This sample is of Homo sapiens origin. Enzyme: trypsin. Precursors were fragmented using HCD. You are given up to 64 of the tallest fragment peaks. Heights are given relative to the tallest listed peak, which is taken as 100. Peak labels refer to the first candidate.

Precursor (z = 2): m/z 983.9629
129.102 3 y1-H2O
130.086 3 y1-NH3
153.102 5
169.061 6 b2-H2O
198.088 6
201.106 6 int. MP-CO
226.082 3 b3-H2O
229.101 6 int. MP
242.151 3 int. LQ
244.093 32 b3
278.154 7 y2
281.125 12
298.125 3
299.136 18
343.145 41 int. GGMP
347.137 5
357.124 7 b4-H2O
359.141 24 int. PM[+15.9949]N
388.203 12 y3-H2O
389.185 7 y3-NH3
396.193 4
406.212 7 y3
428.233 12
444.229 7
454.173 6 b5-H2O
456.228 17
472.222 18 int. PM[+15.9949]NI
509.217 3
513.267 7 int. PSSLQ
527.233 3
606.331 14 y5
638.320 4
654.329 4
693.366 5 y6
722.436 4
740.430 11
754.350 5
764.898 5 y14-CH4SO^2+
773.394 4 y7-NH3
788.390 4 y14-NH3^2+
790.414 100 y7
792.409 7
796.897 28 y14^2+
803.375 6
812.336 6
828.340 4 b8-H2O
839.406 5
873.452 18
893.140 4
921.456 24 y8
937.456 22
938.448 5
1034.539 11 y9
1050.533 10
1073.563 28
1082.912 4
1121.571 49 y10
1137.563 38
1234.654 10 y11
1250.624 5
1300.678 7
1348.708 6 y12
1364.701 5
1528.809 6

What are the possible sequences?
EGGMPM[+15.9949]NISIMPSSLQMK (99%)

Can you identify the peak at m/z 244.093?
What appears at m/z 244.093 is b3, namely the first 3 residues (EGG), charge 1+.

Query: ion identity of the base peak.
The m/z 790.414 peak is y7, meaning the last 7 residues (PSSLQMK), charge 1+.

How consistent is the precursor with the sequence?
By calculation the m/z is 983.9589, which means an error of +4.1 ppm.